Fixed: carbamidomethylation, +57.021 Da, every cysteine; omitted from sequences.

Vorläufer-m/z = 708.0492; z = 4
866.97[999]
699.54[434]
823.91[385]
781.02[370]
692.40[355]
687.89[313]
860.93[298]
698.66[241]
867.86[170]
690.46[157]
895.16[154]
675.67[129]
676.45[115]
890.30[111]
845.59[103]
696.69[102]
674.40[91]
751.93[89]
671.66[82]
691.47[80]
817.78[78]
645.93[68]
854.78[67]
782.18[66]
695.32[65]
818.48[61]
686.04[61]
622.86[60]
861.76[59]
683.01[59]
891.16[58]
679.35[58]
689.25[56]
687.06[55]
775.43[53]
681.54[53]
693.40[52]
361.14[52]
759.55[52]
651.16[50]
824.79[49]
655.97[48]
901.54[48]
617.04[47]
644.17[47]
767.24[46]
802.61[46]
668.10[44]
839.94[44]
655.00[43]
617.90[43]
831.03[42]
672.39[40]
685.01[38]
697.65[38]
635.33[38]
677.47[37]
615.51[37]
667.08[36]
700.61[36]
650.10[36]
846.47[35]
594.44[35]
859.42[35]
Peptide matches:
#1 CAEESCFM[Oxidation]HQADDKVTEEDRLDK (99%)
Molecular formula: C113H177N33O46S3; Precursor error: -0.4 ppm; Source protein: Complement C3 (C3, A0A9L0RG95); Residues: 1586-1608; Protein's organism: Equus caballus; Measured neutral mass: 2828.168 Da
Marked peaks:
775.43 → y6
674.40 → y11++
698.66 → y17+++
751.93 → y18+++
781.02 → y19+++
823.91 → y20+++
866.97 → y21+++
361.14 → b3
895.16 → b22+++

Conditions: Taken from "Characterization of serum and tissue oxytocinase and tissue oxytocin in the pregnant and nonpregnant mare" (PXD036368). This one is from Equus caballus. Proteins were digested with trypsin. The spectra were recorded on Orbitrap Fusion. Fragment tolerance: 0.5 m/z.